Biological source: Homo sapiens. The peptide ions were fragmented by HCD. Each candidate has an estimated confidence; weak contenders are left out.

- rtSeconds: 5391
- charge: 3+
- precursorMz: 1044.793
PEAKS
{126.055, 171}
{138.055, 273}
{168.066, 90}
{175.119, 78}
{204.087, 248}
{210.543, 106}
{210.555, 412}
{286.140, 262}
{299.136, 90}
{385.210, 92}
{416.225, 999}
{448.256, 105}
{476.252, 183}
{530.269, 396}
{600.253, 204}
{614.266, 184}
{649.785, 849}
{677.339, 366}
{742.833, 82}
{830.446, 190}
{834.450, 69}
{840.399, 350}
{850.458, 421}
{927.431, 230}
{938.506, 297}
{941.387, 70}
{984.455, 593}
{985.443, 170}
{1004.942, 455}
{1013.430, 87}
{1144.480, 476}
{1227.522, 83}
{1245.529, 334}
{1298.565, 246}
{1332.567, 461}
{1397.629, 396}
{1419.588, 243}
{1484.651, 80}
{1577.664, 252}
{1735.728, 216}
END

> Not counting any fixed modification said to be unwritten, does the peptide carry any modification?
Yes. On the peptide: oxidation on M8, carbamidomethylation on C9 and carbamidomethylation on C21.

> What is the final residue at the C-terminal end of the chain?
R, arginine.

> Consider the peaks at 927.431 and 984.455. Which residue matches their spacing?
The spacing comes out at 57.024. That corresponds to glycine (G), residue mass 57.021.

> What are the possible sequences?
1) VDAVINHM[Oxidation]C[Carbamidomethyl]GNAVSAGTSSTC[Carbamidomethyl]GSYFNPGSR (0.99)

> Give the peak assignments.
- y1, 175.119
- b3, 286.140
- b4, 385.210
- y4, 416.225
- y5, 530.269
- b11++, 614.266
- b12++, 649.785
- y6, 677.339
- b14++, 742.833
- y7, 840.399
- y8, 927.431
- y9, 984.455
- y10, 1144.480
- b11, 1227.522
- y11, 1245.529
- b12, 1298.565
- y12, 1332.567
- b13, 1397.629
- y13, 1419.588
- b14, 1484.651
- y15, 1577.664
- y17, 1735.728

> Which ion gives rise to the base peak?
The signal at m/z 416.225 is annotated y4: the last 4 residues (PGSR), charge 1+.